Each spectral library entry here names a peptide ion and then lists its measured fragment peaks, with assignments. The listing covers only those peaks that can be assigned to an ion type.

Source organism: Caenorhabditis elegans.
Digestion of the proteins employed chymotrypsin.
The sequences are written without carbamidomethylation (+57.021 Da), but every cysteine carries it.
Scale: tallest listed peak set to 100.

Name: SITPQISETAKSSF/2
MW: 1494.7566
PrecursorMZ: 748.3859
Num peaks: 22
166.087 19 y1
173.129 100 a2
201.124 69 b2
253.119 8 y2
284.161 6 b3-H2O
300.120 9 int. SET-H2O
302.172 11 b3
318.130 11 int. SET
327.166 7 int. TPQ
339.203 28 int. PQI
389.167 10 int. SETA
426.235 8 int. PQIS
468.246 23 y4
539.284 11 y5
555.281 7 int. PQISE
640.331 12 y6
656.326 6 int. PQISET
769.371 7 y7
856.402 30 y8
969.488 23 y9
1097.543 8 y10
1194.601 36 y11
Est. probability: 0.99

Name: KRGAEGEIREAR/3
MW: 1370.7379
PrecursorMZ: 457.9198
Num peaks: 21
157.108 9 y1-H2O
175.119 37 y1
246.156 37 y2
268.177 8 b2-NH3
375.199 17 y3
514.273 28 y4-NH3
514.310 10 a5
542.305 16 b5
627.357 19 y5-NH3
644.384 100 y5
700.375 22 a7
711.343 8 b7-NH3
728.369 62 b7
813.424 7 y7-NH3
997.557 12 b9
1087.550 54 y10
1098.602 16 a10
1126.599 15 b10
1169.640 7 a11
1197.630 11 b11
1243.652 10 y11
Est. probability: 0.99

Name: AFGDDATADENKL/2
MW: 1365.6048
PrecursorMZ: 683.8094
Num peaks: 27
120.081 68 immonium F
173.092 5 int. AT
191.118 100 a2
205.097 11 int. FG
219.113 26 b2
243.146 11 int. NK
260.197 13 y2
276.134 10 b3
288.083 9 int. GDD
288.119 7 int. DAT
320.124 6 int. FGD
359.120 12 int. DEN
374.240 13 y3
430.158 5 int. ADEN
435.151 7 int. FGDD
485.273 8 y4-H2O
503.284 9 y4
601.284 5 y5-NH3
618.310 13 y5
689.347 14 y6
790.395 18 y7
861.433 11 y8
976.460 10 y9
1091.486 7 y10
1130.500 6 y11-H2O
1131.482 9 y11-NH3
1148.507 35 y11
Est. probability: 0.99

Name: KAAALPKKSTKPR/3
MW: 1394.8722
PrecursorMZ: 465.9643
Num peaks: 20
175.119 28 y1
183.113 6 b2-NH3
200.139 8 b2
214.119 34 int. AAA
255.145 7 y2-NH3
272.172 13 y2
325.188 10 b4-NH3
354.251 10 int. PKK
358.724 10 y6^2
400.271 6 y3
422.773 9 y7^2
455.300 9 b5
501.316 12 y4
563.358 8 y10^2
588.348 56 y5
716.443 33 y6
844.538 7 y7
941.591 100 y8
1196.752 10 y11
1267.787 21 y12
Est. probability: 0.99

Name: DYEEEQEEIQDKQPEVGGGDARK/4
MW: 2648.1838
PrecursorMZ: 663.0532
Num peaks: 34
199.108 7 int. PE-CO
226.119 3 int. QP
227.103 11 int. PE
240.098 9 int. EQ-H2O
242.150 5 int. IQ
244.130 4 int. DK
251.103 100 a2
258.109 7 int. EQ
261.088 3 b2-H2O
279.098 18 b2
326.172 4 int. PEV
369.141 9 int. EEQ-H2O
372.188 8 int. QDK
374.252 25 y3
387.152 7 int. EEQ
408.141 7 b3
500.246 6 int. QDKQ
546.300 3 y5
603.322 14 y6
660.344 68 y7
759.412 35 y8
870.442 3 y9-H2O
871.421 5 y9-NH3
888.454 9 y9
967.495 3 y10-H2O
985.508 67 y10
1096.540 5 y11-NH3
1113.564 7 y11
1241.663 5 y12
1356.688 5 y13
1466.737 4 y14-H2O
1597.833 6 y15
1726.875 5 y16
1855.917 6 y17
Est. probability: 0.99

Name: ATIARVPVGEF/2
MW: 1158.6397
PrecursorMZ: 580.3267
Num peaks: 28
120.081 63 immonium F
145.097 25 a2
155.082 8 b2-H2O
159.077 18 int. GE-CO
166.086 100 y1
169.134 28 int. VP-CO
173.092 26 b2
187.071 34 int. GE
197.129 18 int. VP
215.139 14 int. TI
254.149 8 int. PVG
268.166 16 b3-H2O
277.119 38 y2-H2O
383.193 12 int. PVGE
485.321 10 a5
513.316 52 b5
548.274 19 y5
584.389 27 a6
612.385 36 b6
780.511 70 a8
803.438 20 y7
808.506 45 b8
837.533 14 a9
865.527 56 b9
874.480 75 y8
966.576 47 a10
987.565 60 y9
994.572 63 b10
Est. probability: 0.99